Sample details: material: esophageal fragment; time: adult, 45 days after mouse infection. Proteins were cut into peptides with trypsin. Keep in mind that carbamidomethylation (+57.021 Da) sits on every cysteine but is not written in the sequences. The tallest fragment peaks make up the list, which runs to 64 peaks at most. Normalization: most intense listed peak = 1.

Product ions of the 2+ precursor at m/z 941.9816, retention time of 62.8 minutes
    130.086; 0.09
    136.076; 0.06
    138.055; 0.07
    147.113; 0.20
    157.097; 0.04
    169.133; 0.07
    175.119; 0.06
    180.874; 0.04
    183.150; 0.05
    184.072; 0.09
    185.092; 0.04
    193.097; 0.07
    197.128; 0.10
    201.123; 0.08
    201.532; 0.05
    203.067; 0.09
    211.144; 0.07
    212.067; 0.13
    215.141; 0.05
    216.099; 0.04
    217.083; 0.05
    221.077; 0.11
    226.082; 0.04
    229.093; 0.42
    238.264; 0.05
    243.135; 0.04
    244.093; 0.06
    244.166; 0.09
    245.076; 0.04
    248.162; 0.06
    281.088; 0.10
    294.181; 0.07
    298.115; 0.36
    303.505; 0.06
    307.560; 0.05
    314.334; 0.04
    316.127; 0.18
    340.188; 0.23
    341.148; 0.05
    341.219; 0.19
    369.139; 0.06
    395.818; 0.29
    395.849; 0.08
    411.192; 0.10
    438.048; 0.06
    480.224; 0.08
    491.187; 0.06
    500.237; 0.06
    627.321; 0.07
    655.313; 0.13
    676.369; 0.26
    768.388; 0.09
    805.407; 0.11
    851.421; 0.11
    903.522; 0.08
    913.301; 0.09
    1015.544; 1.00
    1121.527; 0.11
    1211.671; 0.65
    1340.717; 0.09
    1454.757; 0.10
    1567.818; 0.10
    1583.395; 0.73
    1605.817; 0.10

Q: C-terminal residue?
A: Lysine (K)

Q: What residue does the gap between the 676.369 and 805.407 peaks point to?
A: With a residue mass of 129.043, glutamate (E) matches the gap of 129.038.

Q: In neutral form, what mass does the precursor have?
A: It is 1881.949 Da, since (m/z − 1.00728) × 2 gives that value.

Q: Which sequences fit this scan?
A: NNSLNEPVPLEWELTK
Reliability: 0.99
Could also be: none close

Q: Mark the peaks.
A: 130.086 y1-NH3, 147.113 y1, 169.133 int PV-CO, 183.150 int PL-CO, 197.128 int PV, 201.123 int SL, 211.144 int PL, 212.067 b2-NH3, 215.141 int LT, 216.099 int NE-CO, 226.082 int NE-H2O, 229.093 b2, 243.135 int LE, 244.093 int NE, 248.162 y2, 294.181 int PVP, 298.115 b3-H2O, 316.127 b3, 340.188 int PLE, 341.148 int NEP, 655.313 int PLEWE, 676.369 y5, 805.407 y6, 1015.544 y8, 1211.671 y10, 1340.717 y11, 1454.757 y12

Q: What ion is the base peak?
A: The peak at m/z 1015.544 is y8: the last 8 residues (PLEWELTK), charge 1+.

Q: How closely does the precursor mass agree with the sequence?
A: The expected m/z is 941.9809, making the error +0.7 ppm.